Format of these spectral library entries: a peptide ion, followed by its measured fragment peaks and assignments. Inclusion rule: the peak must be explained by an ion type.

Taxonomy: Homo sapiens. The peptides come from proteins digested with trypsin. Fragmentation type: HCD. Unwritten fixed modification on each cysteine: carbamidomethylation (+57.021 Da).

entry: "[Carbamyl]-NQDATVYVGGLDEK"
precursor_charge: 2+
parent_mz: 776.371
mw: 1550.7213
msms:
- mz: 129.1023
  intensity: 0.25
  label: "y1-H2O"
- mz: 136.0758
  intensity: 0.13
  label: "Y immonium"
- mz: 147.1129
  intensity: 0.24
  label: "y1"
- mz: 228.1349
  intensity: 0.13
  label: "internal-GGL"
- mz: 244.0926
  intensity: 0.16
  label: "internal-QD"
- mz: 286.1134
  intensity: 0.17
  label: "b2"
- mz: 384.1155
  intensity: 0.23
  label: "b3-NH3"
- mz: 401.1404
  intensity: 0.32
  label: "b3"
- mz: 472.1801
  intensity: 0.17
  label: "b4"
- mz: 555.2158
  intensity: 0.45
  label: "b5-H2O"
- mz: 561.2905
  intensity: 0.13
  label: "y5"
- mz: 618.3090
  intensity: 0.70
  label: "y6"
- mz: 654.2858
  intensity: 0.33
  label: "b6-H2O"
- mz: 717.3804
  intensity: 0.34
  label: "y7"
- mz: 880.4421
  intensity: 1.00
  label: "y8"
- mz: 979.5077
  intensity: 0.52
  label: "y9"
- mz: 1080.5596
  intensity: 0.56
  label: "y10"
- mz: 1151.5979
  intensity: 0.24
  label: "y11"
- mz: 1266.6295
  intensity: 0.21
  label: "y12"
Est. probability: 99%